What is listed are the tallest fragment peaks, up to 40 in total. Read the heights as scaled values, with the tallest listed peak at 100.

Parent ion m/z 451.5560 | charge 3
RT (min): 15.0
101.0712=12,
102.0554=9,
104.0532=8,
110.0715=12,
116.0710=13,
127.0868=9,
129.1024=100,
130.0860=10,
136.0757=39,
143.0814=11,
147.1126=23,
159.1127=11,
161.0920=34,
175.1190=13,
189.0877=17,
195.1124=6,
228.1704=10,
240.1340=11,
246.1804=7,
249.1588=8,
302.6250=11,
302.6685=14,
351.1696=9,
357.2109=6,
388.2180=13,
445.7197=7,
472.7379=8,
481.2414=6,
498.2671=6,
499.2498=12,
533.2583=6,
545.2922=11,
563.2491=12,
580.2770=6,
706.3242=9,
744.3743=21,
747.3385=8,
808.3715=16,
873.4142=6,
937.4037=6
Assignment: TSVKEPMQTGM[Oxidation]K
Assignment confidence: secure
Modifications: oxidation on M11; Calculated mass: 1351.6476 Da; Mass error: -1.0 ppm; Protein match: ATP synthase subunit alpha (EmuJ_000720500, A0A068Y4E4); Neutral mass: 1351.646 Da
Assignments:
101.0712=12 = Q immonium,
102.0554=9 = E immonium,
104.0532=8 = M immonium,
110.0715=12 = none,
116.0710=13 = none,
127.0868=9 = none,
129.1024=100 = y1-H2O,
130.0860=10 = y1-NH3,
136.0757=39 = none,
143.0814=11 = none,
147.1126=23 = y1,
159.1127=11 = none,
161.0920=34 = a2,
175.1190=13 = none,
189.0877=17 = b2,
195.1124=6 = none,
228.1704=10 = none,
240.1340=11 = none,
246.1804=7 = none,
249.1588=8 = none,
302.6250=11 = none,
302.6685=14 = none,
351.1696=9 = y3,
357.2109=6 = int VKE,
388.2180=13 = y4-CH4SO,
445.7197=7 = none,
472.7379=8 = none,
481.2414=6 = none,
498.2671=6 = none,
499.2498=12 = none,
533.2583=6 = y9(2+),
545.2922=11 = b5,
563.2491=12 = y5-NH3,
580.2770=6 = y5,
706.3242=9 = none,
744.3743=21 = y7-CH4SO,
747.3385=8 = none,
808.3715=16 = y7,
873.4142=6 = y8-CH4SO,
937.4037=6 = y8

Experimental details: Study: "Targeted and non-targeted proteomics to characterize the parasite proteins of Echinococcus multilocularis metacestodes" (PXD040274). Biological source: Echinococcus multilocularis. Experimental condition: material: metacestode vesicle tissue; method: nanoLC C18, Q Exactive, data-dependent label-free. Protein cleavage by trypsin. Fragmentation by HCD.